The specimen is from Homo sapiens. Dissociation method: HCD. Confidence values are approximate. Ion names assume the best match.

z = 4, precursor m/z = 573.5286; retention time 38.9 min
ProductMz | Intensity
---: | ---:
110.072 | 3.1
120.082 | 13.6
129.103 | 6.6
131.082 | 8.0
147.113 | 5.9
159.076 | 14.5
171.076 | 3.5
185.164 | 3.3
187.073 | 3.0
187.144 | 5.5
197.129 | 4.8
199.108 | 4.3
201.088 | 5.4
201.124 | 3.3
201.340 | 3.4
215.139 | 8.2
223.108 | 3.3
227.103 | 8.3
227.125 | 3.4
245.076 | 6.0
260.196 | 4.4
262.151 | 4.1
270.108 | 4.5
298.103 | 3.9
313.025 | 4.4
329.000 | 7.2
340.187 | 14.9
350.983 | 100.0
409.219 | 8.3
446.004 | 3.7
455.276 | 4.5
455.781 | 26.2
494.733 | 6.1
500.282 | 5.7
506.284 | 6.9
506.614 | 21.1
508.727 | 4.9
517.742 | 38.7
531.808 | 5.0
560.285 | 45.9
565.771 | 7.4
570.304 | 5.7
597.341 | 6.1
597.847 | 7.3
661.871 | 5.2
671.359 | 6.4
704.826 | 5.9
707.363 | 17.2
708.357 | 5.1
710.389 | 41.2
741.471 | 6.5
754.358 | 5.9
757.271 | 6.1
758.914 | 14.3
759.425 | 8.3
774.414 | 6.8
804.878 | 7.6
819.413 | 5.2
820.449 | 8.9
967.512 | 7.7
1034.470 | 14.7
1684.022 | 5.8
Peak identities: 110.07: immonium H | 120.08: immonium F | 129.10: y1-H2O | 131.08: a2 | 147.11: y1 | 159.08: b2 | 201.12: y2-NH3 | 270.11: b3-H2O | 340.19: int PEL | 506.28: y14 3+ | 570.30: y6 | 597.34: y11 2+ | 597.85: y11 2+ M+1 | 661.87: y12 2+ | 707.36: y7 | 710.39: y13 2+ | 757.27: b8-H2O | 758.91: y14 2+ | 820.45: y8 | 967.51: y9
Putative peptide: SAEDAEDGPPELLFIHGGHTAK - 90%
Precursor mass error: -0.6 ppm | Share of listed intensity explained: 31%